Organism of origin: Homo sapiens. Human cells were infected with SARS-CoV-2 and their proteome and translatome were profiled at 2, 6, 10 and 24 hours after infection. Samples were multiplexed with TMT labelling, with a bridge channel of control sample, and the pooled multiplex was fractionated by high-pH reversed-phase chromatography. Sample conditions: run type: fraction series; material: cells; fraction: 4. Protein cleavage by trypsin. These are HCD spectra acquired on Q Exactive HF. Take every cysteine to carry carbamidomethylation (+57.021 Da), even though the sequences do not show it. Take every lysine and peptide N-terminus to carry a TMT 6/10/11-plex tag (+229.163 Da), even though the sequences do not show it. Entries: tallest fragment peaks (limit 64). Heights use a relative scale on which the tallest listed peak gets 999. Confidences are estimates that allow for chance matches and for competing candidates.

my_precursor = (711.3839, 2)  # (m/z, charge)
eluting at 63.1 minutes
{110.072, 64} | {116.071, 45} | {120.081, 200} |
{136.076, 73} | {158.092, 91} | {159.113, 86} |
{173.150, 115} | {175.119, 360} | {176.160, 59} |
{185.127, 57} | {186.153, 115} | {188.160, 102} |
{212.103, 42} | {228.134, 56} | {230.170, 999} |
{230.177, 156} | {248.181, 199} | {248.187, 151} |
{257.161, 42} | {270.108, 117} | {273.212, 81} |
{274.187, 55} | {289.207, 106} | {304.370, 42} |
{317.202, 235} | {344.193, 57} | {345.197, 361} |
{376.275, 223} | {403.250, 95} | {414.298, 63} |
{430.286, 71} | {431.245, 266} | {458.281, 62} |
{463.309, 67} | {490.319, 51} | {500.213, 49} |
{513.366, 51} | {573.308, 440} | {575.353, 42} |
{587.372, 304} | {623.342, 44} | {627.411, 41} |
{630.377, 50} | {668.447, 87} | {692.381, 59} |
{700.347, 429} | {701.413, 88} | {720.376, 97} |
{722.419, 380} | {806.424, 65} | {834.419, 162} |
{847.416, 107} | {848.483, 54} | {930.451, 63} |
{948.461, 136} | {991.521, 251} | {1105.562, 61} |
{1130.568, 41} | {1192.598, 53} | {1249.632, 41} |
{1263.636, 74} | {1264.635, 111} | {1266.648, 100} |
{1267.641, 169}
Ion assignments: imm(F) at 120.081; y1-NH3 at 158.092; y1 at 175.119; whole tag at 230.170; y2-NH3 at 257.161; int. PGD at 270.108; y2 at 274.187; a1 at 289.207; b1 at 317.202; y3-NH3 at 344.193; a2 at 403.250; b2 at 431.245; y5 at 575.353; b5 at 700.347; y6 at 722.419; b6 at 847.416; b7-H2O at 930.451; b7 at 948.461; y9 at 991.521; y10 at 1105.562; b9-H2O at 1130.568
Best hit: SNPGDFTLSVR
Match confidence: 99%
Next best: nothing close
Monoisotopic mass: 1420.7513 Da
Cleavages seen: 7 of 10
Protein: Tyrosine-protein phosphatase non-receptor type 11 (PTPN11, Q06124)
Position in protein: 36-46
Species: Homo sapiens
Measured neutral mass: 1420.753 Da